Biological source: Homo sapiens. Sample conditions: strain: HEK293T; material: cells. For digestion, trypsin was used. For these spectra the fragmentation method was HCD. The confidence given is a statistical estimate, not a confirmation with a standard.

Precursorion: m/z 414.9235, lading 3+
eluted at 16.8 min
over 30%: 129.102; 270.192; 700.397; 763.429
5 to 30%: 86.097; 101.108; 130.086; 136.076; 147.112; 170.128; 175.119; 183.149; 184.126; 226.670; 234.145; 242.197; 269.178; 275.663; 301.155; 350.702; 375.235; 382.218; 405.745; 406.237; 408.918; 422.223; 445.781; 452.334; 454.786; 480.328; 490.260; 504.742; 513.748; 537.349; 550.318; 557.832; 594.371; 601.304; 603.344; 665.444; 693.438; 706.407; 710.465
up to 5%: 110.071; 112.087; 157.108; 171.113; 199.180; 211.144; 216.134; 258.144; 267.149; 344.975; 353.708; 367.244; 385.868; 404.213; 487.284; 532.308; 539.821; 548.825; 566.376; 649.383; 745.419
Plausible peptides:
1) RIPIGGVKSTSK (0.99)
PTMs: none
Intensity explained: 72%
Backbone bonds with an ion: 10 of 11
Neutral mass: 1241.749 Da
Residues the ladder does not order: R1-I2
Interpreted peaks: 147.112 (y1) | 234.145 (y2) | 422.223 (y4) | 550.318 (y5) | 275.663 (y5^2) | 649.383 (y6) | 706.407 (y7) | 353.708 (y7^2) | 763.429 (y8) | 382.218 (y8^2) | 487.284 (y10^2) | 270.192 (b2) | 367.244 (b3) | 184.126 (b3^2) | 480.328 (b4) | 537.349 (b5) | 269.178 (b5^2) | 594.371 (b6) | 693.438 (b7) | 454.786 (b9^2) | 548.825 (b11^2) | 129.102 (y1-H2O) | 130.086 (y1-NH3) | 216.134 (y2-H2O) | 404.213 (y4-H2O) | 532.308 (y5-H2O) | 267.149 (y5-NH3^2) | 745.419 (y8-H2O) | 175.119 (b3-H2O^2) | 445.781 (b9-H2O^2) | 539.821 (b11-H2O^2) | 242.197 (a2) | 452.334 (a4) | 566.376 (a6) | 665.444 (a7) | 408.918 (prec-H2O^3) | 171.113 (internal IG) | 183.149 (internal IP-CO) | 211.144 (internal IP) | 86.097 (imm L/I) | 101.108 (imm K) | 112.087 (imm R-NH3)